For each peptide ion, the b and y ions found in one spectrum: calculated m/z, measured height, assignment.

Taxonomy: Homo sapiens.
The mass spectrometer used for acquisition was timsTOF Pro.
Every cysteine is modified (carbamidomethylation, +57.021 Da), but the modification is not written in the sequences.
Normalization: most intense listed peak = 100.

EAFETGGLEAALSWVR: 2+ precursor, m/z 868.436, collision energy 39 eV
201.0870 -> 53 <b2>
274.1874 -> 34 <y2>
348.1554 -> 68 <b3>
460.2667 -> 78 <y3>
477.1980 -> 82 <b4>
547.2987 -> 84 <y4>
578.2457 -> 62 <b5>
635.2672 -> 59 <b6>
660.3828 -> 46 <y5>
692.2886 -> 41 <b7>
731.4199 -> 65 <y6>
802.4570 -> 87 <y7>
805.3727 -> 82 <b8>
931.4996 -> 100 <y8>
934.4153 -> 43 <b9>
1005.4524 -> 18 <b10>
1044.5836 -> 26 <y9>
1076.4895 -> 39 <b11>
1101.6051 -> 37 <y10>
1158.6266 -> 47 <y11>
1259.6743 -> 28 <y12>
1388.7168 -> 37 <y13>
1462.6849 -> 7 <b14>

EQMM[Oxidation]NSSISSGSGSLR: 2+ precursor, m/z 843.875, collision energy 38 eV
258.1085 -> 12 <b2>
288.2030 -> 65 <y2>
389.1489 -> 29 <b3>
432.2565 -> 59 <y4>
519.2885 -> 43 <y5>
536.1843 -> 46 <b4>
576.3100 -> 47 <y6>
663.3420 -> 58 <y7>
750.3741 -> 100 <y8>
824.2913 -> 30 <b7>
863.4581 -> 42 <y9>
937.3754 -> 55 <b8>
950.4902 -> 51 <y10>
1151.5651 -> 50 <y12>

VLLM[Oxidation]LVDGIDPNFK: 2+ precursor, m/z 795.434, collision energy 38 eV
213.1598 -> 16 <b2>
294.1812 -> 27 <y2>
326.2438 -> 28 <b3>
408.2242 -> 11 <y3>
473.2792 -> 30 <b4>
505.2769 -> 100 <y4>
586.3633 -> 31 <b5>
620.3038 -> 42 <y5>
685.4317 -> 19 <b6>
733.3879 -> 9 <y6>
790.4094 -> 21 <y7>
800.4586 -> 2 <b7>
857.4801 -> 7 <b8>
905.4363 -> 38 <y8>
970.5641 -> 2 <b9>
1004.5048 -> 17 <y9>
1085.5911 -> 2 <b10>
1117.5887 -> 16 <y10>
1182.6439 -> 2 <b11>
1264.6241 -> 15 <y11>
1377.7083 -> 6 <y12>